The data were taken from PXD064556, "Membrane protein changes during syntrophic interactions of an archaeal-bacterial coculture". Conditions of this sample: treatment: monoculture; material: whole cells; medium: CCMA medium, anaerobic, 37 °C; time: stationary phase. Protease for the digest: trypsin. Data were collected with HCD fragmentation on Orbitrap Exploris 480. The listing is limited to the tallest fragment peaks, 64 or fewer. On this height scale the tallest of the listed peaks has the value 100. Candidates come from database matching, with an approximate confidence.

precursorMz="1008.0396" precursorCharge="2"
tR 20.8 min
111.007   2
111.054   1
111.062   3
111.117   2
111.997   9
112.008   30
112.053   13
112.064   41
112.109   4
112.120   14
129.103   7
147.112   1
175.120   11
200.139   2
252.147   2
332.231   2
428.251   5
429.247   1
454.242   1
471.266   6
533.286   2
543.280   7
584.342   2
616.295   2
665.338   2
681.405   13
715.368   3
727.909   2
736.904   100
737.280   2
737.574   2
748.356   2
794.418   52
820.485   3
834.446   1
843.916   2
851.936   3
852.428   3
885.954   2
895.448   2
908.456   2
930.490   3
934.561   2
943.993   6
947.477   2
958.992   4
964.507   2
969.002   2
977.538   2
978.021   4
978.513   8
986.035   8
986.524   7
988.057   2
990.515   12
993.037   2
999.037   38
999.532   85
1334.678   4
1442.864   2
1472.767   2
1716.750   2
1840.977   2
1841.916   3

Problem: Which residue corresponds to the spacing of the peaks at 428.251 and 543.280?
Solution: Observed difference: 115.029. Matching residue: aspartate (D). Residue mass: 115.027.

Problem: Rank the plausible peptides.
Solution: KALDDGNTSYLRPLPGAAR
Estimated probability: 99%

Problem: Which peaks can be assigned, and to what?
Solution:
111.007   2 ?
111.054   1 ?
111.062   3 ?
111.117   2 ?
111.997   9 ?
112.008   30 ?
112.053   13 ?
112.064   41 ?
112.109   4 ?
112.120   14 ?
129.103   7 ?
147.112   1 ?
175.120   11 y1
200.139   2 b2
252.147   2 ?
332.231   2 ?
428.251   5 b4
429.247   1 ?
454.242   1 y5-NH3
471.266   6 y5
533.286   2 ?
543.280   7 b5
584.342   2 ?
616.295   2 ?
665.338   2 ?
681.405   13 y7
715.368   3 ?
727.909   2 y14-H2O++
736.904   100 y14++
737.280   2 ?
737.574   2 ?
748.356   2 ?
794.418   52 y15++
820.485   3 y8-NH3
834.446   1 ?
843.916   2 ?
851.936   3 y16++
852.428   3 ?
885.954   2 ?
895.448   2 ?
908.456   2 ?
930.490   3 ?
934.561   2 ?
943.993   6 y18++
947.477   2 ?
958.992   4 ?
964.507   2 ?
969.002   2 ?
977.538   2 ?
978.021   4 ?
978.513   8 ?
986.035   8 ?
986.524   7 ?
988.057   2 ?
990.515   12 ?
993.037   2 ?
999.037   38 precursor-H2O++
999.532   85 precursor-NH3++
1334.678   4 b12
1442.864   2 ?
1472.767   2 ?
1716.750   2 ?
1840.977   2 b18
1841.916   3 ?

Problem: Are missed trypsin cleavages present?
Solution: 1 missed: after K1.